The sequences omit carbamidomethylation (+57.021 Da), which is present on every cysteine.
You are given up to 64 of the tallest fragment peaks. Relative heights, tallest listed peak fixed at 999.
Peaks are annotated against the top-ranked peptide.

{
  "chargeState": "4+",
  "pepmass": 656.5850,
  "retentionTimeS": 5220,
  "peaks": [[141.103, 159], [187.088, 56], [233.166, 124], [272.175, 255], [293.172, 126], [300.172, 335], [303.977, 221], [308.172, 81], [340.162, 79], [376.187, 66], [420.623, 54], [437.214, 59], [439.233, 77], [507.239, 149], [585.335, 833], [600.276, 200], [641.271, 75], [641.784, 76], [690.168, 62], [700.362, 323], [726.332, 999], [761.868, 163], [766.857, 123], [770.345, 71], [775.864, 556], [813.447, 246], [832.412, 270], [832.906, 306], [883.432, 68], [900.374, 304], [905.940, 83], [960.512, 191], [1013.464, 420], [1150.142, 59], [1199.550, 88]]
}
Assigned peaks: {"y5": 585.335, "y5^2": 293.172, "y6": 700.362, "y7": 813.447, "y8": 960.512, "b3": 308.172, "b7": 770.345, "b8": 883.432, "b13^2": 726.332, "b14^2": 775.864, "b15^2": 832.412, "b16^2": 905.940, "b14-H2O^2": 766.857, "int. PQN": 340.162, "int. FLD": 376.187, "int. LHTS": 439.233}
Peptide candidates:
* LGHFDEALHTSQDVLFLDPQNVK (probable)
PTMs: none; Precursor mass error: +1.2 ppm; Bonds covered: 9 of 22; Organism: Danio rerio; Precursor neutral mass: 2622.311 Da; Residues whose order the peaks leave open: L1-H3, F4-A7, H9-D13, P19-K23

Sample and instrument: The sample was sourced from Danio rerio. Outer segments isolated from dissected retinae, sucrose gradient enrichment, iST kit digestion (trypsin), iRT spike-in; nanoLC C18 (M-Class) on Q Exactive HF-X, DDA top20 HCD, label-free quantification. Recorded for this sample: material: photoreceptor outer segments (retina); genotype: bbs1 knockout; time: adult, 5 months; extract: sucrose gradient enriched outer segments. The sample was digested using trypsin. Ion dissociation was performed by HCD.